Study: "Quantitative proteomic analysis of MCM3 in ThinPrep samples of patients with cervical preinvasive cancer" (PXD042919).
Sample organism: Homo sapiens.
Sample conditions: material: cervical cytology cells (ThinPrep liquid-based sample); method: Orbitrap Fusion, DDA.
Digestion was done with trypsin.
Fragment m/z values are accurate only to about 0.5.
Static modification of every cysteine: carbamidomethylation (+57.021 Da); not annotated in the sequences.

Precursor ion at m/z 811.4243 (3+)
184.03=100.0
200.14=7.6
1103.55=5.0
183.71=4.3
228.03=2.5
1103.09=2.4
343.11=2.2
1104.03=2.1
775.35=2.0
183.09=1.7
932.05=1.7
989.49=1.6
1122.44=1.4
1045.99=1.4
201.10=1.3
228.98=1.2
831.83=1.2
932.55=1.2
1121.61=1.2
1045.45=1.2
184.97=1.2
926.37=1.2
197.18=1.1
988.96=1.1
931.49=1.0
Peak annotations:
775.35 → y13 2+
1103.09 → y19 2+
228.03 → b2 +NL
200.14 → a2
Top hit: NLDLDSIIAEVKAQYE[+14.0157]E[+14.0157]IANR
Chance of being right: 25%
Other contenders: none